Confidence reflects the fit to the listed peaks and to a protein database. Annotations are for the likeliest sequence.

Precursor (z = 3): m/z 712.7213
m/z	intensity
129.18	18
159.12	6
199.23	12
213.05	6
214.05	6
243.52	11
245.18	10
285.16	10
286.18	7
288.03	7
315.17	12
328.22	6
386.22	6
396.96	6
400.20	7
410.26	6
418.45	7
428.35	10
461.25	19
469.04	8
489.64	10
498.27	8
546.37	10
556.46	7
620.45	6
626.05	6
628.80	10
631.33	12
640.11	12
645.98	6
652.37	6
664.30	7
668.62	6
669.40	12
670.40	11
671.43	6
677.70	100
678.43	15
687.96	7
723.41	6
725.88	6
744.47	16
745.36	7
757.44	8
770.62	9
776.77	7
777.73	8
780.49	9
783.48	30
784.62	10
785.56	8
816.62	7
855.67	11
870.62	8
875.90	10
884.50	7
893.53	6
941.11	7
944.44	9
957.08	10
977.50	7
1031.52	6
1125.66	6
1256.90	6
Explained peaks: 129.18 [y1-H2O+], 285.16 [b2+], 315.17 [y3-H2O+], 461.25 [y5+], 556.46 [b5+], 628.80 [y13++], 631.33 [y7+], 669.40 [b6+], 677.70 [y14++], 687.96 [b13-H2O++], 744.47 [y8+], 745.36 [y8+ isotope], 783.48 [b7+], 784.62 [b7+ isotope], 875.90 [y18++], 893.53 [b18-H2O++], 944.44 [y10+], 977.50 [b9+], 1031.52 [y11+]
Matches:
1) HFTAVINPPQSSILAVGAGEK (near certain)
Elemental formula: C96H154N26O29
Monoisotopic mass: 2135.1375 Da
Bonds covered: 12 of 20
Observed mass: 2135.142 Da
Order not fixed by the main ion series: H1-F2, A4-V5, S12-I13, A15-V16, G17-K21

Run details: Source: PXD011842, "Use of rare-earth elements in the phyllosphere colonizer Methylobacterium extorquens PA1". Organism of origin: Methylorubrum extorquens PA1. Conditions of this sample: strain: PA1; material: bacterial cells. The peptides come from proteins digested with trypsin. MS instrument: Orbitrap Fusion | fragmentation: HCD. Fragments were measured at unit resolution, so match them within 0.5 m/z.